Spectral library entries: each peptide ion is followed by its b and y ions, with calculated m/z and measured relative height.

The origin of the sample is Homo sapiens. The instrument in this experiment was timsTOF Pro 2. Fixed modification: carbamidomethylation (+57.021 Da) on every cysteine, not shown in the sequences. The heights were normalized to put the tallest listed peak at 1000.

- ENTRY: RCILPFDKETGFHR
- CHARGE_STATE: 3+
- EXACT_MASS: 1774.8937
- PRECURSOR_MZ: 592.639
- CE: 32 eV
#|mz|INTENSITY|ion
1|312.178|281|y2
2|317.139|305|b2
3|320.684|434|b5 2+
4|430.223|297|b3
5|437.730|843|y7 2+
6|459.246|281|y3
7|495.244|333|y8 2+
8|516.268|377|y4
9|543.307|277|b4
10|580.300|843|b9 2+
11|617.304|827|y10 2+
12|617.315|1000|y5
13|630.824|361|b10 2+
14|640.360|474|b5
15|673.846|257|y11 2+
16|730.388|377|y12 2+
17|746.358|217|y6
18|787.428|333|b6
19|810.404|273|y13 2+
20|874.453|193|y7
21|902.455|883|b7
22|989.480|92|y8
23|1030.550|193|b8
24|1159.593|165|b9
25|1233.601|80|y10
//

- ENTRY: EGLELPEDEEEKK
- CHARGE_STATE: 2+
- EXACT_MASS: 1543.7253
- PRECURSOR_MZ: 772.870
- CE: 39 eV
#|mz|INTENSITY|ion
1|275.208|432|y2
2|300.155|453|b3
3|429.198|509|b4
4|533.293|244|y4
5|542.282|158|b5
6|639.335|273|b6
7|662.336|402|y5
8|768.377|367|b7
9|777.362|38|y6
10|906.405|222|y7
11|1003.458|1000|y8
12|1116.542|282|y9
13|1141.490|248|b10
14|1245.584|192|y10
15|1270.532|120|b11
//

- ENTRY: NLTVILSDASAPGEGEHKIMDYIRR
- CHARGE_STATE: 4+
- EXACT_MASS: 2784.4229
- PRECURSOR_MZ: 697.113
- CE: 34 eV
#|mz|INTENSITY|ion
1|228.134|404|b2
2|329.182|487|b3
3|428.250|756|b4
4|444.304|269|y3
5|541.334|577|b5
6|607.367|474|y4
7|616.340|199|y9 2+
8|654.419|346|b6
9|709.372|173|y11 2+
10|722.394|539|y5
11|802.404|365|y13 2+
12|850.930|1000|y14 2+
13|853.435|532|y6
14|856.477|333|b8
15|886.449|904|y15 2+
16|927.515|205|b9
17|929.965|686|y16 2+
18|965.484|596|y17 2+
19|967.005|455|b19 2+
20|1014.547|391|b10
21|1022.997|365|y18 2+
22|1066.513|500|y19 2+
23|1123.055|647|y20 2+
24|1179.597|256|y21 2+
25|1229.131|58|y22 2+
//